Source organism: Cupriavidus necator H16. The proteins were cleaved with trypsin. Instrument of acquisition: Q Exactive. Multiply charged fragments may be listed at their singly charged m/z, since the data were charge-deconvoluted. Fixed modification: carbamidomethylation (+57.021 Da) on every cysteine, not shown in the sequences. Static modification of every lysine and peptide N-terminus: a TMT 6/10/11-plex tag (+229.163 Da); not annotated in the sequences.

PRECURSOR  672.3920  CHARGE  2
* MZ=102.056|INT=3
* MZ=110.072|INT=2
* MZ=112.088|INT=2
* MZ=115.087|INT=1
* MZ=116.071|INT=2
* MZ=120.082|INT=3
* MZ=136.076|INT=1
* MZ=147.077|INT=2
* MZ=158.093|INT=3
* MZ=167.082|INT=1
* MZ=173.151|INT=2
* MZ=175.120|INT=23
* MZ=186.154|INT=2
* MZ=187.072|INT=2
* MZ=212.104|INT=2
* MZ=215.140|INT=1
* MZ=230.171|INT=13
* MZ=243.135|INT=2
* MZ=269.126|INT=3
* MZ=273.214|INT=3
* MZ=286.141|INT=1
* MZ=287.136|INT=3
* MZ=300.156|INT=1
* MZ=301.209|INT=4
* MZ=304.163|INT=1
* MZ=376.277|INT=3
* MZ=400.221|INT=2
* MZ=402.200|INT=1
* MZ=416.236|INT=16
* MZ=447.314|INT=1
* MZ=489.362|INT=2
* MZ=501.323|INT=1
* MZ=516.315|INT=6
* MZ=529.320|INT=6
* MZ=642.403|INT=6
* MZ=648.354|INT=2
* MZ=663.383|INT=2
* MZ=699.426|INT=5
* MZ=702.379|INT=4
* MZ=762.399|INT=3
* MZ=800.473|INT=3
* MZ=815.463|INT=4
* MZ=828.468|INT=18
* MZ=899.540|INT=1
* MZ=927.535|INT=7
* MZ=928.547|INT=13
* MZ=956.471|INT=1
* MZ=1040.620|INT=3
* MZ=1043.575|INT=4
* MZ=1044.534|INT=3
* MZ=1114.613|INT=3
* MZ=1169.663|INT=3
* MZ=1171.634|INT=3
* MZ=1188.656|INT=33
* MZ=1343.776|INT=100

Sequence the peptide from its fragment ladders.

The precursor's neutral mass is 1342.769 Da, given m/z 672.3920 and charge 2+.

y-ion series, C-terminus onward, starting at 19.018 (water plus a proton):
y1 175.120: +156.102 = R
y2 304.163: +129.043 = E
y4 516.315: +212.152 = a gap consistent with L/I + V
y? 702.379: +186.064 = a gap consistent with W, or A + D, or E + G
y? 815.463: +113.084 = L/I
y? 928.547: +113.084 = L/I
y? 1043.575: +115.028 = D
Beyond the last y ion, up to the whole peptide (MH+): 300.20 = A with the terminal +229.16

b fragments, read from the N-terminus, starting with one proton (1.007):
b1 301.209: +300.202 = A with the terminal +229.16
b2 416.236: +115.027 = D
b3 529.320: +113.084 = L/I
b4 642.403: +113.083 = L/I
b5 699.426: +57.023 = G
b6 828.468: +129.042 = E
b7 927.535: +99.067 = V
b8 1040.620: +113.085 = L/I
b9 1169.663: +129.043 = E
Gap between the last b ion and the whole peptide (MH+, less water): 156.10 = R

The peptide assignment is ADLLGEVLER, for which the calculated mass is 1342.766 Da. The steps do not tell L from I, so the letters chosen there are not shown by the ladders.

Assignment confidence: confident, 99%
Peaks accounted for:
y1+	175.12
y2+	304.16
y4+	516.32
y6+	702.38
y7+	815.46
y8+	928.55
y9+	1043.58
b1+	301.21
b2+	416.24
b3+	529.32
b4+	642.40
b5+	699.43
b6+	828.47
b7+	927.54
b8+	1040.62
b9+	1169.66
y1-NH3+	158.09
y2-NH3+	287.14
y3-NH3+	400.22
a1+	273.21
a3+	501.32
a6+	800.47
a7+	899.54
parent-H2O++	663.38
parent+	1343.78
internal-GEV	286.14
internal-LGE	300.16
E immonium	102.06
R-NH3 immonium	112.09
cleaved tag	230.17